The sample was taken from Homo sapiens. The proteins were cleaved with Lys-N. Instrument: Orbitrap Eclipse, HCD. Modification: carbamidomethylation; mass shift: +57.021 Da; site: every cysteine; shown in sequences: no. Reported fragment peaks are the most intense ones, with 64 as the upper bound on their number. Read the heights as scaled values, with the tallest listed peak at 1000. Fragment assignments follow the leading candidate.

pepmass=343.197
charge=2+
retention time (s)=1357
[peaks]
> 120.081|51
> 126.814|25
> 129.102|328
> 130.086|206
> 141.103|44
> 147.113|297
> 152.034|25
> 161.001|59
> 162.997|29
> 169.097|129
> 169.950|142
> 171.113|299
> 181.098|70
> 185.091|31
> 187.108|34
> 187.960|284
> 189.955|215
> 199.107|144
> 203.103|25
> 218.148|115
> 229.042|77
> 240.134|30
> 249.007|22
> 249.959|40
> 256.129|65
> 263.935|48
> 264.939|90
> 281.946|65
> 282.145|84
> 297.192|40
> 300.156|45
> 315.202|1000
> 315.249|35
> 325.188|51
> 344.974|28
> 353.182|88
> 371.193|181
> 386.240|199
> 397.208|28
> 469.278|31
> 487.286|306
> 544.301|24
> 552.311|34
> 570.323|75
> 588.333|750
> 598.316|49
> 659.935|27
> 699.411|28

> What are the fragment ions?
[(129.102, "y1-H2O+"), (130.086, "y1-NH3+"), (141.103, "internal AP-CO"), (147.113, "y1+"), (169.097, "internal AP"), (171.113, "a2+"), (181.098, "b2-H2O+"), (185.091, "internal TT-H2O"), (199.107, "b2+"), (203.103, "internal TT"), (218.148, "y2+"), (240.134, "internal APA"), (282.145, "b3-H2O+"), (297.192, "y3-H2O+"), (300.156, "b3+"), (315.202, "y3+"), (353.182, "b4-H2O+"), (371.193, "b4+"), (386.240, "y4+"), (469.278, "y5-H2O+"), (487.286, "y5+"), (570.323, "y6-H2O+"), (588.333, "y6+")]

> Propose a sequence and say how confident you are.
PTTAPAK
Chance of being right: 99%
Competing matches: none

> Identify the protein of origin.
Cell cycle exit and neuronal differentiation protein 1 (CEND1, Q8N111), residues 55 to 61.